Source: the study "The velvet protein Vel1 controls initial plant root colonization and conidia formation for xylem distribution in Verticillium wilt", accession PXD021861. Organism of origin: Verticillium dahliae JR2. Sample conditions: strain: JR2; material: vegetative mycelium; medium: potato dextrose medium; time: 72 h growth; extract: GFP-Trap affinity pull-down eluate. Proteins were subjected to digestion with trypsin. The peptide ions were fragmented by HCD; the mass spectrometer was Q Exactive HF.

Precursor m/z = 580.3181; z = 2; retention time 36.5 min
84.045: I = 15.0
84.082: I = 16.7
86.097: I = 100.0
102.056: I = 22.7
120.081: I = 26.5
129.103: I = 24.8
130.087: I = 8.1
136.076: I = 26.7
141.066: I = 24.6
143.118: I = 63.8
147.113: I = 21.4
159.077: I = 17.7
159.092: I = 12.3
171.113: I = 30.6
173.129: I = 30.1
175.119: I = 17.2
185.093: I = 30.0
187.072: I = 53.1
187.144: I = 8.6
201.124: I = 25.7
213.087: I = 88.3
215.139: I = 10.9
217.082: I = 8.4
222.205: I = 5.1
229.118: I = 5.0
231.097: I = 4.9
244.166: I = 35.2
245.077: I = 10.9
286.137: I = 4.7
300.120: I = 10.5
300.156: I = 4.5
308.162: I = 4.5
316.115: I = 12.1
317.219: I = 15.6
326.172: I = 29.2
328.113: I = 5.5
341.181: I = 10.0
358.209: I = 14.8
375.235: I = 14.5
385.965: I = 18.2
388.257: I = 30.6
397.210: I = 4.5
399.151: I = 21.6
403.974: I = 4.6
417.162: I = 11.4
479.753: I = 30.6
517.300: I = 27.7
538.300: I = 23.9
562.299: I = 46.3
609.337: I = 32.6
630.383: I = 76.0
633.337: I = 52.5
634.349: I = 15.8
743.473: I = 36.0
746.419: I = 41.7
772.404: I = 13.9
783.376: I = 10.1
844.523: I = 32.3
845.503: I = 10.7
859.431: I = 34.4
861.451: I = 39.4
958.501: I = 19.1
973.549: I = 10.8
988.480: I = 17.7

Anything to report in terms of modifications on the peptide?
No, nothing to report.

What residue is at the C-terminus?
Lysine [K].

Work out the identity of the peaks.
imm E-H2O: 84.045
imm K-NH3: 84.082
imm L/I: 86.097
imm E: 102.056
y1-H2O: 129.103
y1-NH3: 130.087
y1: 147.113
a2: 159.077
b2: 187.072
b3: 316.115
y3: 317.219
y4: 388.257
b4-H2O: 399.151
b4: 417.162
y5: 517.300
y6: 630.383
y7: 743.473
y8: 844.523
y9: 973.549

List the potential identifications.
1. ADETILEAGLK (0.99)